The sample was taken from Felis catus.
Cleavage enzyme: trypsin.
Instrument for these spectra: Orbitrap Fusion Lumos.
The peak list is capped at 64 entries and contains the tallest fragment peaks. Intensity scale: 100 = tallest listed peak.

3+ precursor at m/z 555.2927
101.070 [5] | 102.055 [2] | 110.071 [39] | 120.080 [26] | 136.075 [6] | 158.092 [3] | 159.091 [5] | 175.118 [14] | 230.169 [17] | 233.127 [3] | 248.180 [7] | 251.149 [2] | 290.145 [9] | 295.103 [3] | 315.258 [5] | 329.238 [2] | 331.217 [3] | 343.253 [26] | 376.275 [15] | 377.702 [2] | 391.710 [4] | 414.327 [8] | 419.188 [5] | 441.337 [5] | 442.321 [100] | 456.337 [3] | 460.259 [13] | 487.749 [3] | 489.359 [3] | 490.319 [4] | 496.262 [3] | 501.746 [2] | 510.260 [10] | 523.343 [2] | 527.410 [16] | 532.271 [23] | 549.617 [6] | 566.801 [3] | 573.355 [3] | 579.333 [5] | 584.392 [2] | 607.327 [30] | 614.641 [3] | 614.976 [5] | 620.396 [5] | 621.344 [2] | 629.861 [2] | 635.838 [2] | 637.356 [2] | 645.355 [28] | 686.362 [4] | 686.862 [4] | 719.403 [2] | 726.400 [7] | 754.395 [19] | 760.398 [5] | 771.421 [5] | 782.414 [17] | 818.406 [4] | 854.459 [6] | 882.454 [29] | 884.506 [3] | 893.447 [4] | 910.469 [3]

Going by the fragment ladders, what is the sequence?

Precursor record: m/z 555.2927 | charge 3+ | neutral mass 1662.856 Da.

The y series is read from the C-terminus and starts from water plus a proton (19.018):
y1 175.118: +156.100 = R
y2 290.145: +115.027 = D
y3 419.188: +129.043 = E
y4 532.271: +113.083 = L/I
y5 645.355: +113.084 = L/I
y6 782.414: +137.059 = H
y7 910.469: +128.055 = Q
Step from the final y ion to the whole peptide (MH+): 753.39 = a gap (residues unknown)

b ladder from the N-terminus, baseline proton = 1.007:
b1 331.217: +330.210 = T with the terminal +229.16
b2 460.259: +129.042 = E
b3 607.327: +147.068 = F
b4 754.395: +147.068 = F
b5 882.454: +128.059 = Q

The matched peptide reads (+229.16)-TEFFQHLIEDR and has a calculated mass of 1662.857 Da. Note that the steps do not separate L from I.

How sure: 0.99
Fragment annotation: Imm-Q 101.070 | Imm-E 102.055 | Imm-H 110.071 | Imm-F 120.080 | y1-NH3 158.092 | y1 175.118 | cleaved tag 230.169 | int. HL 251.149 | y2 290.145 | b1 331.217 | y6(2+) 391.710 | y3 419.188 | b2 460.259 | b6-NH3(2+) 501.746 | b6(2+) 510.260 | y4 532.271 | precursor-NH3(3+) 549.617 | b7(2+) 566.801 | a3 579.333 | b3 607.327 | y5 645.355 | a4 726.400 | b4 754.395 | y6 782.414 | a5 854.459 | b5 882.454 | y7-NH3 893.447 | y7 910.469